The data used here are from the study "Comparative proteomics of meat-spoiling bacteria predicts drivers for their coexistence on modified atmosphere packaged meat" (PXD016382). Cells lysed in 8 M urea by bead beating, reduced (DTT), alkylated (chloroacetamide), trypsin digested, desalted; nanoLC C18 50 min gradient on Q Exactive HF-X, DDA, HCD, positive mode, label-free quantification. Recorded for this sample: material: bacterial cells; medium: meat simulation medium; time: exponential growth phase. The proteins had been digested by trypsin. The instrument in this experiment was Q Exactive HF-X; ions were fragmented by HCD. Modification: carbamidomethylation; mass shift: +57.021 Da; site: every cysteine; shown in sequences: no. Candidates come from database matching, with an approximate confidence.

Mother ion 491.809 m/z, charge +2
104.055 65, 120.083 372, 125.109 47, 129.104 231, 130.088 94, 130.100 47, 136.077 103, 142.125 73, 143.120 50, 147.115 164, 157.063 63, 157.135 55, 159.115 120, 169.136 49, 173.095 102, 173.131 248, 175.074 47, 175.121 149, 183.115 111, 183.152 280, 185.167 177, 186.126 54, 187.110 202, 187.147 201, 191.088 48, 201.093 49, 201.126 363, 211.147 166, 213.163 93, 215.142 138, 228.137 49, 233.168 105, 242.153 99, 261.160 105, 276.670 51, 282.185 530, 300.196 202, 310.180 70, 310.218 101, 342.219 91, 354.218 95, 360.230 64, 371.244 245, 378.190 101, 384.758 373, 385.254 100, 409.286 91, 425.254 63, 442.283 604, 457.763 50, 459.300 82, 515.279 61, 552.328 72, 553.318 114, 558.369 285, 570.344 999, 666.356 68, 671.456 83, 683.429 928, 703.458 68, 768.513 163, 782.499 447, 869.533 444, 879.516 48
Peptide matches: {"LSVLQAPVR": "90%"}
Modified residues: none
Matched intensity: 57%
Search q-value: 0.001
Neutral mass: 981.603 Da
Peptide ends: one end was not made by the enzyme
Fragment assignments:
- 159.115: internal SV-CO
- 173.131: a2
- 175.121: y1
- 183.115: b2-H2O
- 185.167: internal VL-CO
- 187.110: internal SV
- 201.126: b2
- 213.163: internal VL
- 242.153: internal LQ
- 282.185: b3-H2O
- 300.196: b3
- 342.219: y6++
- 354.218: y3-NH3
- 371.244: y3
- 425.254: y4-NH3
- 442.283: y4
- 553.318: y5-NH3
- 570.344: y5
- 683.429: y6
- 782.499: y7
- 869.533: y8